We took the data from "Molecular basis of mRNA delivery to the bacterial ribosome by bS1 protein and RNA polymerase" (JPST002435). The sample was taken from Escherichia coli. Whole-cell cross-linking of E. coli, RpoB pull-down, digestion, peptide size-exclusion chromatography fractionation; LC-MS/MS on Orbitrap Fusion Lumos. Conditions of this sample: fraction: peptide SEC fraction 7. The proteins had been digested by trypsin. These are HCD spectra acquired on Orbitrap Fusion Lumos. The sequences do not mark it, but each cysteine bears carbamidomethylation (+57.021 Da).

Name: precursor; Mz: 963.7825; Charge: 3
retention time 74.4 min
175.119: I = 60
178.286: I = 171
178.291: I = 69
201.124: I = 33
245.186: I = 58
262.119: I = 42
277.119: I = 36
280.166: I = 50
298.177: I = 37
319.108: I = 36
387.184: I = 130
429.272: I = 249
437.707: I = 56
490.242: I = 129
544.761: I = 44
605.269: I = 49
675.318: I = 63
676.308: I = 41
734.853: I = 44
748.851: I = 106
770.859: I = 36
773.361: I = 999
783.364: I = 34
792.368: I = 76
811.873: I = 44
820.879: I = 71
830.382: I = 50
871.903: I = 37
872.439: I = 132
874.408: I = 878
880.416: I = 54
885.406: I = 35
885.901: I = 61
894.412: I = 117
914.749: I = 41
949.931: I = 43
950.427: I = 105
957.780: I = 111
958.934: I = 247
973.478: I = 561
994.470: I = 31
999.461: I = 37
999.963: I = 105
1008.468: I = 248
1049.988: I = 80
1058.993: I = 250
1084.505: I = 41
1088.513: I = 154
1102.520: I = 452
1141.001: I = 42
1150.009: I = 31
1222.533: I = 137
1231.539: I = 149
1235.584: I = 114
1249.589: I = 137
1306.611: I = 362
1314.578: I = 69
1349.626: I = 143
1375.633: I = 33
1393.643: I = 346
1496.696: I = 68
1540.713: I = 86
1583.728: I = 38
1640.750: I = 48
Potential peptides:
* LTEKDGEVTDFNFSGFEVTPADWER | 0.99
Modified residues: none | Chemical formula: C129H185N31O45 | Precursor error: +4.0 ppm | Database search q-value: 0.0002 | From protein: 1-phosphofructokinase (fruK, P0AEX1) | Residues: 96-120 | Observed mass: 2888.326 Da | Stretches of unproven order: L1-V8, W23-E24
Annotated peaks: {"y1": 175.119, "internal VT": 201.124, "internal FN": 262.119, "internal FE": 277.119, "internal VTP-H2O": 280.166, "internal VTP": 298.177, "y7^2": 437.707, "y3": 490.242, "b10^2": 544.761, "y4": 605.269, "b12^2": 675.318, "y5": 676.308, "b13^2": 748.851, "y13^2": 770.859, "b14-H2O^2": 783.364, "b14^2": 792.368, "b15-H2O^2": 811.873, "b15^2": 820.879, "b8": 872.439, "y7": 874.408, "b16-H2O^2": 885.406, "b16-NH3^2": 885.901, "b16^2": 894.412, "b17-H2O^2": 949.931, "b17-NH3^2": 950.427, "prec-H2O^3": 957.780, "b17^2": 958.934, "b9": 973.478, "b18-H2O^2": 999.461, "b18-NH3^2": 999.963, "b18^2": 1008.468, "b19-H2O^2": 1049.988, "b19^2": 1058.993, "y9-H2O": 1084.505, "b10": 1088.513, "y9": 1102.520, "b11": 1235.584, "y10": 1249.589, "y11": 1306.611, "b12": 1349.626, "y12-H2O": 1375.633, "y12": 1393.643, "b13": 1496.696, "y13": 1540.713, "b14": 1583.728, "b15": 1640.750}